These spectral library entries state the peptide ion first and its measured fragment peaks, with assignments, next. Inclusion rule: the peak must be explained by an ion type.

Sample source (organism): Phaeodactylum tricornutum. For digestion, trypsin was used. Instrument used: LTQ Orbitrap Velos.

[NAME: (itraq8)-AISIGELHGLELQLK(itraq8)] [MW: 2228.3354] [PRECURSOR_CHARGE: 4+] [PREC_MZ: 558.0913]
#m/z	rel. int.	Ion
712.905	100	b11++
451.315	50	y1
769.447	42	b12++
564.399	34	y2
833.474	28	b13++
648.382	15	b10++
591.841	12	b9++
101.071	10	imm. Q
576.363	10	b3
376.249	10	b1
762.435	10	y11-NH3++
489.330	8	b2
675.438	7	y3-NH3
563.335	5	b8++
988.595	5	b7
282.704	5	y2++
305.209	5	whole tag
875.508	4	b6
692.454	4	y3
437.212	3	int(GELH)
110.071	3	imm. H
703.901	3	b11-H2O++
862.506	2	y13-NH3++
242.147	2	int(LQ)
871.017	2	y13++
452.284	2	y9+++
102.055	2	imm. E
Reliability: 0.99